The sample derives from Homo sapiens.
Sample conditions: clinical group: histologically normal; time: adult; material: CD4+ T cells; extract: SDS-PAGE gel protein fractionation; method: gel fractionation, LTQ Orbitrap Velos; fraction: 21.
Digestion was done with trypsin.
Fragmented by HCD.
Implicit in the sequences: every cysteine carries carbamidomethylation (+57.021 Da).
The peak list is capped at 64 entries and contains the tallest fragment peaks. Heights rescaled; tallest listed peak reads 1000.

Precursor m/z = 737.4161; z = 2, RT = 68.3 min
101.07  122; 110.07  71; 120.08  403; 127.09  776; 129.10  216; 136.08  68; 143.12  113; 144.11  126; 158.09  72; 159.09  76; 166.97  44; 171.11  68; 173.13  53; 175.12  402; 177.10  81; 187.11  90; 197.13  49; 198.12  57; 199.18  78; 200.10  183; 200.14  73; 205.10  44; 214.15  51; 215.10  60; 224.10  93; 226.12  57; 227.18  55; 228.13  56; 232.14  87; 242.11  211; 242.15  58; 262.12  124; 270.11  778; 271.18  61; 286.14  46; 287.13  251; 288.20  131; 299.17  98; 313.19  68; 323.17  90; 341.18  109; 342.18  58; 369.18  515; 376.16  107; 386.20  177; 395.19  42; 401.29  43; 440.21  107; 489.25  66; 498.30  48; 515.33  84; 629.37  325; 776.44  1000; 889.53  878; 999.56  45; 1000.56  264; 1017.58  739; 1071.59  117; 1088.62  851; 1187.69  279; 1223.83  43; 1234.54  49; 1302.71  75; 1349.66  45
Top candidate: (carb)-KDVAQIFNNILR
Posterior probability: 99%
Runners-up: nothing close
Modifications: carbamylation on the N-terminus | Theoretical neutral mass: 1472.8100 Da | Mass error: +5.2 ppm | Matched intensity: 80% | Bonds covered: 11 of 11 | Protein: Calcium-binding protein 39 (CAB39, Q9Y376)
Fragment annotation:
101.07  122 (immonium Q); 110.07  71 (unassigned); 120.08  403 (immonium F); 127.09  776 (unassigned); 129.10  216 (unassigned); 136.08  68 (unassigned); 143.12  113 (internal-VA-CO); 144.11  126 (a1); 158.09  72 (y1-NH3); 159.09  76 (unassigned); 166.97  44 (unassigned); 171.11  68 (internal-VA); 173.13  53 (unassigned); 175.12  402 (y1); 177.10  81 (unassigned); 187.11  90 (internal-DV-CO); 197.13  49 (unassigned); 198.12  57 (unassigned); 199.18  78 (internal-IL-CO); 200.10  183 (internal-AQ); 200.14  73 (internal-NI-CO); 205.10  44 (unassigned); 214.15  51 (internal-QI-CO); 215.10  60 (internal-DV); 224.10  93 (unassigned); 226.12  57 (unassigned); 227.18  55 (internal-IL); 228.13  56 (internal-NI); 232.14  87 (unassigned); 242.11  211 (unassigned); 242.15  58 (internal-QI); 262.12  124 (internal-FN); 270.11  778 (b2-NH3); 271.18  61 (y2-NH3); 286.14  46 (internal-DVA); 287.13  251 (b2); 288.20  131 (y2); 299.17  98 (internal-VAQ); 313.19  68 (internal-AQI); 323.17  90 (unassigned); 341.18  109 (b6-NH3²⁺); 342.18  58 (internal-NNI); 369.18  515 (b3-NH3); 376.16  107 (internal-FNN); 386.20  177 (b3); 395.19  42 (unassigned); 401.29  43 (y3); 440.21  107 (b4-NH3); 489.25  66 (internal-IFNN); 498.30  48 (y4-NH3); 515.33  84 (y4); 629.37  325 (y5); 776.44  1000 (y6); 889.53  878 (y7); 999.56  45 (unassigned); 1000.56  264 (y8-NH3); 1017.58  739 (y8); 1071.59  117 (y9-NH3); 1088.62  851 (y9); 1187.69  279 (y10); 1223.83  43 (unassigned); 1234.54  49 (unassigned); 1302.71  75 (y11); 1349.66  45 (unassigned)